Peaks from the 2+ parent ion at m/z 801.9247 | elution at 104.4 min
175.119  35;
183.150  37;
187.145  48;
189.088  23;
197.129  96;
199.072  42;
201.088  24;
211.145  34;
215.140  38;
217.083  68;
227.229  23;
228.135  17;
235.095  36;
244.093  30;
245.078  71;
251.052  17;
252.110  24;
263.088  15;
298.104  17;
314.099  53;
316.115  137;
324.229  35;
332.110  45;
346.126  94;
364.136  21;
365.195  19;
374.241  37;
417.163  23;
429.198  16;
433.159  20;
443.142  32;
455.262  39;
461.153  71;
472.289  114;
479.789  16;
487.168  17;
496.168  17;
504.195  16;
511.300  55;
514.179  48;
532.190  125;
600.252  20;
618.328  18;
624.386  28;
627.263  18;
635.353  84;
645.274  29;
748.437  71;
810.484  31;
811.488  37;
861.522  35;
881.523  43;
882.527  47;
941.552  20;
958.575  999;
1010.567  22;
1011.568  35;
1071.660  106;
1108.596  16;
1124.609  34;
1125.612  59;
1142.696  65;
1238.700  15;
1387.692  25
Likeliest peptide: DTDEALPILYPSLR
P(correct): 0.99
Formula: C72H115N17O24
Calculated mass: 1601.8301 Da
Cleavages seen: 10 of 13
Organism: Danio rerio
Measured neutral mass: 1601.835 Da
Residues the ladder does not order: D1-T2, P11-L13
Explained peaks: {"175.119": "y1", "183.150": "int. LP-CO", "189.088": "a2", "199.072": "b2-H2O", "201.088": "int. EA", "211.145": "int. LP", "217.083": "b2", "245.078": "int. DE", "298.104": "int. DEA-H2O", "314.099": "b3-H2O", "316.115": "int. DEA", "324.229": "int. LPI", "332.110": "b3", "346.126": "int. TDE", "417.163": "int. TDEA", "429.198": "int. DEAL", "433.159": "a4", "443.142": "b4-H2O", "455.262": "y4-NH3", "461.153": "b4", "472.289": "y4", "479.789": "y8(2+)", "504.195": "a5", "514.179": "b5-H2O", "532.190": "b5", "618.328": "y5-NH3", "627.263": "b6-H2O", "635.353": "y5", "645.274": "b6", "748.437": "y6", "861.522": "y7", "941.552": "y8-NH3", "958.575": "y8", "1071.660": "y9", "1142.696": "y10"}

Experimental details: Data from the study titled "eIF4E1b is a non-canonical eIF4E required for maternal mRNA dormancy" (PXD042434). The sample originates from Danio rerio. Proteolysis was carried out with trypsin. The fragmentation method was HCD.